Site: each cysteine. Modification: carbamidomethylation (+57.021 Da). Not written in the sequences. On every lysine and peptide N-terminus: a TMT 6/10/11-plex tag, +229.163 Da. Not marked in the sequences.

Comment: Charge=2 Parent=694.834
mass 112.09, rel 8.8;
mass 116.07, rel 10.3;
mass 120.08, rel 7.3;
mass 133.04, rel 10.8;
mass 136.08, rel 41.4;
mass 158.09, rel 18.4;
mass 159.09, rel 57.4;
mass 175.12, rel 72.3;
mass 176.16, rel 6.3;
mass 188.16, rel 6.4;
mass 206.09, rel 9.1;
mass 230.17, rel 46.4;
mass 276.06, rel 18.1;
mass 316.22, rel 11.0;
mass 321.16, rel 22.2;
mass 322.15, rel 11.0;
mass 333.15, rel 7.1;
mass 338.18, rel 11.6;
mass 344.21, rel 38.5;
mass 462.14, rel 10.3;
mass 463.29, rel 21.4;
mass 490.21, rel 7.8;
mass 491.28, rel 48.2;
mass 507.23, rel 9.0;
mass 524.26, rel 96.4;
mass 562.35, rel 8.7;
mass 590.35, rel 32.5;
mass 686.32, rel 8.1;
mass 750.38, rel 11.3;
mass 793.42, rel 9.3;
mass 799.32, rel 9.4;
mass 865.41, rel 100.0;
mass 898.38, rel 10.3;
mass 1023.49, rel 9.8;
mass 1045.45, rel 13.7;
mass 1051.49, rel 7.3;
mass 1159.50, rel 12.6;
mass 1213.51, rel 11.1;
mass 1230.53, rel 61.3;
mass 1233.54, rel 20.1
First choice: NFVCDWYR (secure, 99%)
Modified residues: only the fixed ones | Elemental formula: C61[13C]4H90N15[15N]O16S | Explained intensity: 82% | Cleavages seen: 7 of 7 | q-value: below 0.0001 | Source protein: Uncharacterized protein, isoform C (Dmel\CG5756, A1ZB32) | Location: 115-122 | Protein's organism: Drosophila melanogaster | Precursor neutral mass: 1387.653 Da | Residues the ladder does not order: none
Fragment annotation: 175.12: y1, 338.18: y2, 524.26: y3, 799.32: y5, 898.38: y6, 1045.45: y7, 344.21: b1, 491.28: b2, 590.35: b3, 750.38: b4, 865.41: b5, 1051.49: b6, 158.09: y1-17, 321.16: y2-17, 507.23: y3-17, 316.22: a1, 463.29: a2, 562.35: a3, 1023.49: a6, 686.32: precursor-17^2, 276.06: CD internal, 462.14: CDW internal, 112.09: imm(R-17), 120.08: imm(F), 133.04: imm(C(cam)), 136.08: imm(Y), 159.09: imm(W), 230.17: cleaved tag

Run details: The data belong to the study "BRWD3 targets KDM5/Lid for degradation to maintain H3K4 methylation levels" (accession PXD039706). Organism of origin: Drosophila melanogaster. Protein cleavage by trypsin. Which instrument and fragmentation? Orbitrap Fusion and HCD.